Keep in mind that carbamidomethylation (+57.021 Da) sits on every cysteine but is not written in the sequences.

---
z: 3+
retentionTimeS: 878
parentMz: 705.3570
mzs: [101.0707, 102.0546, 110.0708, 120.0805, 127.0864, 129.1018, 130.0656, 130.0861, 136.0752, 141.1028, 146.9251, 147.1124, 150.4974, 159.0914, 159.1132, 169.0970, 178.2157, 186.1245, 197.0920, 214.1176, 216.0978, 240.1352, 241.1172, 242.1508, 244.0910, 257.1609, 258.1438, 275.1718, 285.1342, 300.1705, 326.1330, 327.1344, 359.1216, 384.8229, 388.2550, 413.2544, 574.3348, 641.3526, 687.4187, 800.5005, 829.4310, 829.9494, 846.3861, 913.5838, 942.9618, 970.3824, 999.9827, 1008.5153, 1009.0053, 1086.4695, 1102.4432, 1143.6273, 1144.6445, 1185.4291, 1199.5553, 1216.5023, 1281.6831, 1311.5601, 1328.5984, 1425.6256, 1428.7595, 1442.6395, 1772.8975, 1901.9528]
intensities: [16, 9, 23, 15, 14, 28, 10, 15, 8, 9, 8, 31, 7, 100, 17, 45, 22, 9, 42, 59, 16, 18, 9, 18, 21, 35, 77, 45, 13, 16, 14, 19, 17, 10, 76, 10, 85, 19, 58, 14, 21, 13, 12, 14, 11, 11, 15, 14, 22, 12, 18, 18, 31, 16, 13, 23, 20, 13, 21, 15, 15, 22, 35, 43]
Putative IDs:
#1 VNEDTQFHDDILLWLQK (confidence 99%)
Modifications: none
Molecular formula: C96H144N24O30
Calculated mass: 2113.0480 Da
Stretches of unproven order: V1-N2, E3-H8
Fragment assignments:
Imm-W 159.0914
y4 574.3348
y2-NH3 258.1438
y3 388.2550
b2 214.1176
y5 687.4187
y2 275.1718
b2-NH3 197.0920
y2-H2O 257.1609
y1 147.1124
y1-H2O 129.1018
Imm-H 110.0708
internal NE 244.0910
internal LQ 242.1508
y9 1143.6273
internal NED 359.1216
internal LW 300.1705
Imm-Q 101.0707
internal NE-CO 216.0978
y1-NH3 130.0861
Imm-F 120.0805
y7 913.5838
b3-NH3 326.1330
y6 800.5005
internal FH 285.1342
internal LLW 413.2544
a2 186.1245
Imm-E 102.0546

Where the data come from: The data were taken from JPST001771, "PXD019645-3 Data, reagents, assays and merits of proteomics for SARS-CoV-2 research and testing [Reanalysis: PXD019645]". Cell lysates digested, peptides fractionated into many fractions (possibly stable isotope labelled), analysed by LC-MS/MS on an Orbitrap Fusion Lumos; reanalysed with MaxQuant. The sample: material: cells. The digestion used trypsin. What were the spectra measured on? Orbitrap Fusion Lumos.